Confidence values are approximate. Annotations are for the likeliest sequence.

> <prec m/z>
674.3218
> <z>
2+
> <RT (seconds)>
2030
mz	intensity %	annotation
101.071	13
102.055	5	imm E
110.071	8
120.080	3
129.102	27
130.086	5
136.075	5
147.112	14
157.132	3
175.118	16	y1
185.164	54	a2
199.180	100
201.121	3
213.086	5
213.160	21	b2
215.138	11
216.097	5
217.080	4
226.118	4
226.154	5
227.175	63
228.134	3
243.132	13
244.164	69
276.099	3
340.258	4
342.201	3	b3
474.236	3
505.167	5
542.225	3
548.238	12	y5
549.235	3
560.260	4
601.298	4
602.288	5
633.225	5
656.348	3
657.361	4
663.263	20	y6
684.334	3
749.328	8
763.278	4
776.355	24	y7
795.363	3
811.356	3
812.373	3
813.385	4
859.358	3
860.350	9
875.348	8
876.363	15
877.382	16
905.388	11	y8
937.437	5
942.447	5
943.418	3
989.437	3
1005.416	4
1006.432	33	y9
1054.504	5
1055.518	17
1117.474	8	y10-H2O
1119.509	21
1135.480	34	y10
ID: LVETELDSNGDR - high, 99%
Molecular formula: C54H90N16O24
Matched intensity: 30%
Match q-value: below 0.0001
Protein match: Lysophospholipid acyltransferase 5 (A0A7M7G6K0)
Location: 199-210
Protein's organism: Nasonia vitripennis

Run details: The material is from Nasonia vitripennis. Peptides were generated by digestion with trypsin. The mass spectrometer used for acquisition was Q Exactive HF.